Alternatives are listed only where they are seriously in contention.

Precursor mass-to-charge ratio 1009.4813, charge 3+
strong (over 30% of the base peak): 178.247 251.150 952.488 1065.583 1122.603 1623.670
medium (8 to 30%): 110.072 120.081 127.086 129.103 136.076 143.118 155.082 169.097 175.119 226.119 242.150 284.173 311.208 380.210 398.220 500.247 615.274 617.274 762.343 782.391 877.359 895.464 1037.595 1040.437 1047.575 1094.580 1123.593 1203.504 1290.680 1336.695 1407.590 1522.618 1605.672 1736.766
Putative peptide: HLFPGTELGIGPAITDGFYYDFDSEHK (confidence 99%)
Calculated mass: 3025.4134 Da | Explained intensity: 75% | Backbone bonds with an ion: 18 of 26 | Measured neutral mass: 3025.422 Da | Residues whose order the peaks leave open: H1-L2, P4-E7, P12-A13, G17-F18, S24-E25, H26-K27
Assignments: 284.173 = y2 | 500.247 = y4 | 615.274 = y5 | 762.343 = y6 | 877.359 = y7 | 1040.437 = y8 | 1203.504 = y9 | 1407.590 = y11 | 1522.618 = y12 | 1623.670 = y13 | 1736.766 = y14 | 251.150 = b2 | 398.220 = b3 | 782.391 = b7 | 895.464 = b8 | 952.488 = b9 | 1065.583 = b10 | 1122.603 = b11 | 1290.680 = b13 | 129.103 = y1-H2O | 1605.672 = y13-H2O | 380.210 = b3-H2O | 1047.575 = b10-H2O | 127.086 = PG-CO internal | 155.082 = PG internal | 169.097 = PA internal | 226.119 = GPA internal | 110.072 = imm(H) | 120.081 = imm(F) | 136.076 = imm(Y)

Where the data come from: Sampled organism(s): Moorella thermoacetica ATCC 39073. Recorded for this sample: strain: ATCC 39073. Proteolysis: trypsin. The mass spectrometer used was Orbitrap Fusion Lumos, with HCD as the fragmentation method.